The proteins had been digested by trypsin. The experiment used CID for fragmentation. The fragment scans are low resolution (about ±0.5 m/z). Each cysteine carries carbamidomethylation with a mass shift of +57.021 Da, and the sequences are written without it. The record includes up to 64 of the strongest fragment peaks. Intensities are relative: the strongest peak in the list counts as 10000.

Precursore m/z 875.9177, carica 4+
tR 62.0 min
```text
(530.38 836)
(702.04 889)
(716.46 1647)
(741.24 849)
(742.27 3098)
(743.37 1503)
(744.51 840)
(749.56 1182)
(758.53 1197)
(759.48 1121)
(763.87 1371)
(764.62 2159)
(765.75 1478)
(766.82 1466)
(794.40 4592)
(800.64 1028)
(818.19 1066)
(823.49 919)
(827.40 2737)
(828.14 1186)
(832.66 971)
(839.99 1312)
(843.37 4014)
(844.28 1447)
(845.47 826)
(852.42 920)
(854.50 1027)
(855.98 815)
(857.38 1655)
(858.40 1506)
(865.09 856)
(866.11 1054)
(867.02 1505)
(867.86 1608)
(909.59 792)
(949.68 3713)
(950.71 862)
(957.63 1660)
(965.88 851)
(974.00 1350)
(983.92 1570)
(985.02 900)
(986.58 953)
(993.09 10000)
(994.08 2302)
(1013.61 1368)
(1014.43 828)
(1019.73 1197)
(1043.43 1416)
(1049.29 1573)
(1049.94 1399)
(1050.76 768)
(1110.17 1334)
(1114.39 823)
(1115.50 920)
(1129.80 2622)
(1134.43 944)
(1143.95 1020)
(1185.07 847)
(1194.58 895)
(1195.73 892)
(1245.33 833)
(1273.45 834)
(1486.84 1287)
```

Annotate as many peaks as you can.
530.38: y4, 742.27: y6, 843.37: y7, 1013.61: y9, 716.46: y13²⁺, 794.40: y15²⁺, 867.86: y16²⁺, 949.68: y17²⁺, 993.09: y18²⁺, 1049.94: y19²⁺, 1129.80: y20²⁺, 974.00: y26³⁺, 957.63: b16²⁺, 1273.45: b23²⁺, 1114.39: b10 or y10, 1185.07: b21-H2O²⁺ or y21-H2O²⁺, 743.37: y6 13C, 844.28: y7 13C, 1014.43: y9 13C

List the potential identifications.
[+42.0106]-MEAAHSKSTEECLSYFGVSETTGLTPDQVKR (confident)

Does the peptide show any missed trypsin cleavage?
2, on the C-terminal side of K7 and K30.

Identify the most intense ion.
At m/z 993.09: y18²⁺, corresponding to the last 18 residues (SYFGVSETTGLTPDQVKR), charge 2+.

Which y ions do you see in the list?
y4, y6, y7, y9, y13, y15, y16, y17, y18, y19, y20 and y26.